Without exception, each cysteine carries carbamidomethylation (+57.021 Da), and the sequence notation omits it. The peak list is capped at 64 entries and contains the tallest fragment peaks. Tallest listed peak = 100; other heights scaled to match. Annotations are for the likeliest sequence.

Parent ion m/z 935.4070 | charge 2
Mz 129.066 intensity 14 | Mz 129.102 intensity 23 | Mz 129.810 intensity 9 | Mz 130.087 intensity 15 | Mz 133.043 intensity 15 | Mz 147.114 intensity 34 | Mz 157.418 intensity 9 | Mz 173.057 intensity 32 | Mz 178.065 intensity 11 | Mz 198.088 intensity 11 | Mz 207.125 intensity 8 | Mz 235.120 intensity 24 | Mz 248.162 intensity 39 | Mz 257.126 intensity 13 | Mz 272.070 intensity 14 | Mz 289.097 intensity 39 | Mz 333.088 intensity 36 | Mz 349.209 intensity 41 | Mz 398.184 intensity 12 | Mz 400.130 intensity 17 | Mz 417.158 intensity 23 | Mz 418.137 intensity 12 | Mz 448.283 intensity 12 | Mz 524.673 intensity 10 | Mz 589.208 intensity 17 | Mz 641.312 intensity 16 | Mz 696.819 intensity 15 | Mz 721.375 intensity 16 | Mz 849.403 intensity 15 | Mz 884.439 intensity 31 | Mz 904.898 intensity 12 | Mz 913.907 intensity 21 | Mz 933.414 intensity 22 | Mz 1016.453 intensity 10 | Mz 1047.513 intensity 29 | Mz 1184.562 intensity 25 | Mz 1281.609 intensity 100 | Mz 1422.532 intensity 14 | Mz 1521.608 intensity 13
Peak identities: 147.114 is y1 +K, 248.162 is y2 +T, 349.209 is y3 +T, 448.283 is y4 +V, 721.375 is y7 +GSE, 884.439 is y8 +Y, 1047.513 is y9 +Y, 1184.562 is y10 +H, 1281.609 is y11 +P, 641.312 is y11(2+), 173.057 is b1 +[+43.0058]-E, 333.088 is b2 +C, 589.208 is b4 +QQ, 1422.532 is b11, 1521.608 is b12 +V, 129.102 is y1-H2O, 130.087 is y1-NH3, 207.125 is int. PH-CO, 235.120 is int. PH, 257.126 is int. QQ, 289.097 is int. CQ, 398.184 is int. PHY, 417.158 is int. CQQ, 133.043 is immonium C(cam)
Candidate sequences:
1. [+43.0058]-ECQQPHYYGSEVTTK, moderate
Neutral mass: 1868.799 Da

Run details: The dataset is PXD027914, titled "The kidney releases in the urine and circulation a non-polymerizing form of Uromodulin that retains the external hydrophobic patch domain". Species: Homo sapiens. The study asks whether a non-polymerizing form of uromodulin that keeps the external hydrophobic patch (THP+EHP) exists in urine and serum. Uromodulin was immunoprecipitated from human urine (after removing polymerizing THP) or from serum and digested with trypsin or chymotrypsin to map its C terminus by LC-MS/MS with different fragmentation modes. Immunoprecipitation with anti-THP+EHP antibody; urea denaturation, TCEP reduction, chloroacetamide alkylation, PNGase F deglycosylation, trypsin/LysC or chymotrypsin digestion, C18 cleanup; Orbitrap Fusion Lumos (CID or EThcD) or Exploris 480 with FAIMS. Recorded for this sample: material: urine; method: Orbitrap Exploris 480, FAIMS 3 compensation voltages, 180 min gradient. Proteolysis was carried out with trypsin. How were the ions fragmented? By HCD.